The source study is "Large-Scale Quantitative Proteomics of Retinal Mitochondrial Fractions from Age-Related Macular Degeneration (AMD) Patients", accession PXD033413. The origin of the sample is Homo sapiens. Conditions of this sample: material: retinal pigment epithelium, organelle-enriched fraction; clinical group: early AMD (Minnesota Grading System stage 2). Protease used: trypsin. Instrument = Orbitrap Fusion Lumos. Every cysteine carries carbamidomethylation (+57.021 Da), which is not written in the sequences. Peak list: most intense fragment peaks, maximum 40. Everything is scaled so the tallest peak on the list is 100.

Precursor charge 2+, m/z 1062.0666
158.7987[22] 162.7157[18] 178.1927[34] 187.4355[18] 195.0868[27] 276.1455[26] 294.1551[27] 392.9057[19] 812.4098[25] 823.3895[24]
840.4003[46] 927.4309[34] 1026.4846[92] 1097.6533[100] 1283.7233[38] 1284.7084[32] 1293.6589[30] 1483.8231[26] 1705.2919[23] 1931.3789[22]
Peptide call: HGVSCVSLWPGIVQTELLK
Certainty: fairly confident
Modified residues: only the fixed ones
Chemical formula: C96H155N25O27S
Precursor mass error: -2.8 ppm
Share of listed intensity explained: 64%
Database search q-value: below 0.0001
From protein: Dehydrogenase/reductase SDR family member 1 (DHRS1, Q96LJ7)
Taxon: Homo sapiens
Interpreted peaks: 1097.6533: y10; 1283.7233: y11; 1483.8231: y13; 195.0868: b2; 294.1551: b3; 840.4003: b8; 1026.4846: b9; 1293.6589: b12; 276.1455: b3-H2O; 812.4098: a8